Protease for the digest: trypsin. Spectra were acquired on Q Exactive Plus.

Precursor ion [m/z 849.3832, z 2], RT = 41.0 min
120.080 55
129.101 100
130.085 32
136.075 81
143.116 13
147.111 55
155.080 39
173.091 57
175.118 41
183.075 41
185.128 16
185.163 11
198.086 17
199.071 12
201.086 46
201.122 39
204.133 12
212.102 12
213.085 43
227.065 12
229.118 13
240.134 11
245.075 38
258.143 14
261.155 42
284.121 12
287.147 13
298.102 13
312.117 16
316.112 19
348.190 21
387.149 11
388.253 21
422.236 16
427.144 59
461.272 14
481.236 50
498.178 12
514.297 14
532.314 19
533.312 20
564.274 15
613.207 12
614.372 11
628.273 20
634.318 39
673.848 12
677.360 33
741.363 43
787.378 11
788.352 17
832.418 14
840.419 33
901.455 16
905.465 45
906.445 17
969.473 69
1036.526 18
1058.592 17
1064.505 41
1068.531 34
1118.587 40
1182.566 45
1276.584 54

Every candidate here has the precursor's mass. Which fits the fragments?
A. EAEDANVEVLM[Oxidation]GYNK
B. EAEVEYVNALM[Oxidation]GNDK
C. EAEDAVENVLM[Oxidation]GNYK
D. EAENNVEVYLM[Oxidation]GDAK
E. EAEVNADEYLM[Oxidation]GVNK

Answer A: EAEDANVEVLM[Oxidation]GYNK. Ion types: b and y; matched: 10 for A, 2 for B, 7 for C, 2 for D and 7 for E.

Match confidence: 0.90
Fragment ions: 147.111 y1 | 261.155 y2 | 481.236 y4 | 628.273 y5 | 741.363 y6 | 840.419 y7 | 969.473 y8 | 1068.531 y9 | 1182.566 y10 | 201.086 b2 | 129.101 y1-H2O | 130.085 y1-NH3 | 564.274 y5-CH4SO | 677.360 y6-CH4SO | 905.465 y8-CH4SO | 183.075 b2-H2O | 312.117 b3-H2O | 427.144 b4-H2O | 498.178 b5-H2O | 613.207 b6-NH3 | 173.091 a2 | 201.122 int(VE-CO) | 227.065 int(ED-H2O) | 229.118 int(VE) | 245.075 int(ED) | 298.102 int(AED-H2O) | 316.112 int(AED) | 387.149 int(AEDA) | 136.075 imm Y